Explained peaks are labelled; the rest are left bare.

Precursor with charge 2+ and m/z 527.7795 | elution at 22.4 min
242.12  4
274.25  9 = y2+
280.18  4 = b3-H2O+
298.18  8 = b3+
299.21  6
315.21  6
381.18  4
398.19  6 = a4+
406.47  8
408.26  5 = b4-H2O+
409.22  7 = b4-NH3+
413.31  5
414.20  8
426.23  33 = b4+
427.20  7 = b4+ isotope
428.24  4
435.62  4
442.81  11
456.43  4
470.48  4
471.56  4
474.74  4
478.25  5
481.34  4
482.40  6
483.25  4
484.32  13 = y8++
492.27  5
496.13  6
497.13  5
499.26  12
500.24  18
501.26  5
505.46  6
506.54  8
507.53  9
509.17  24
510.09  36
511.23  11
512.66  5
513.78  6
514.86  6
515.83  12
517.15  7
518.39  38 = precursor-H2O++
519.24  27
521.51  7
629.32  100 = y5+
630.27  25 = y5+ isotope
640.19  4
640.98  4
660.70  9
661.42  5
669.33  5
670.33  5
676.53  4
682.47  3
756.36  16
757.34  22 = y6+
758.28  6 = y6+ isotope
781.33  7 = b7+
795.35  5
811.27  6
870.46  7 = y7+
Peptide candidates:
- SPLQPEEVR (high)
Precursor mass error: -1.0 ppm
Share of listed intensity explained: 44%
Cleavages seen: 5 of 8
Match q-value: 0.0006

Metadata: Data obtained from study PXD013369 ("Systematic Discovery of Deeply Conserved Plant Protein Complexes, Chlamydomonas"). The sample was prepared from Chlamydomonas reinhardtii. Conditions of this sample: run type: fraction series; material: whole cells; fraction: 50. Digestion of the proteins employed trypsin. Fragmentation used: CID. Fragment masses are of low resolution, good to about 0.5 m/z.